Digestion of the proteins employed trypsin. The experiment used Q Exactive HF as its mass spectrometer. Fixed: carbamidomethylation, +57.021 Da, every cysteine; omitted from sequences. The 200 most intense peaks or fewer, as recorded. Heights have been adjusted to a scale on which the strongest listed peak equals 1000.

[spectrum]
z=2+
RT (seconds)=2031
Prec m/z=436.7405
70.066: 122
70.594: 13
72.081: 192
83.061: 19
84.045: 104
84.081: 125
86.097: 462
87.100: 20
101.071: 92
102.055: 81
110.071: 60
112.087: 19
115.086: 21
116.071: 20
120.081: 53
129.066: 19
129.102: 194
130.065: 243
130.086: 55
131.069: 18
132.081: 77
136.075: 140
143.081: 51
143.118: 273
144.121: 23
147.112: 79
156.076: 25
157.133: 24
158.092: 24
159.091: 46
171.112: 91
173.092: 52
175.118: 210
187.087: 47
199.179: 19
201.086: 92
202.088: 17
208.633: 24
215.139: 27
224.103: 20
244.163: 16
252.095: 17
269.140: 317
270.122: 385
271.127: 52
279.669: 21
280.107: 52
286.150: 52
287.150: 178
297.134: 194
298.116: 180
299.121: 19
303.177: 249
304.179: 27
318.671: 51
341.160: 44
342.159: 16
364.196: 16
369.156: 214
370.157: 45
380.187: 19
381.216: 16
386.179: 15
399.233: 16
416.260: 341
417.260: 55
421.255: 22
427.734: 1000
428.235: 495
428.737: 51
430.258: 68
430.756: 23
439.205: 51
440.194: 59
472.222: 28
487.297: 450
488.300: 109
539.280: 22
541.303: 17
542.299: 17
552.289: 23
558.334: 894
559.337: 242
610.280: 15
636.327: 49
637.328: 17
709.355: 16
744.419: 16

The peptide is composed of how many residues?
A total of 7 residues.

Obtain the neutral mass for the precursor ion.
871.466 Da, from (m/z − 1.00728) × 2.

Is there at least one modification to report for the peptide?
Modifications to report: none.

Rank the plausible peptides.
QWAAIQR (0.99)

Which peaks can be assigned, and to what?
84.045: immonium Q-NH3, 86.097: immonium L/I, 87.100: immonium L/I iso1, 101.071: a1, 112.087: immonium R-NH3, 115.086: int(AA-CO), 143.081: int(AA), 158.092: y1-NH3, 159.091: immonium W, 175.118: y1, 279.669: y5²⁺, 286.150: y2-NH3, 287.150: a2, 297.134: b2-H2O, 298.116: b2-NH3, 299.121: b2-NH3 iso1, 303.177: y2, 304.179: y2 iso1, 364.196: y6-NH3²⁺, 369.156: b3-NH3, 370.157: b3-NH3 iso1, 386.179: b3, 399.233: y3-NH3, 416.260: y3, 417.260: y3 iso1, 427.734: prec-H2O²⁺, 428.235: prec-H2O²⁺ iso1, 428.737: prec-H2O²⁺ iso2, 439.205: b4-H2O, 440.194: b4-NH3, 487.297: y4, 488.300: y4 iso1, 541.303: y5-NH3, 552.289: b5-H2O, 558.334: y5, 559.337: y5 iso1, 744.419: y6

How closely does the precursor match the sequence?
We calculate m/z 436.7405, so the error is 0.0 ppm.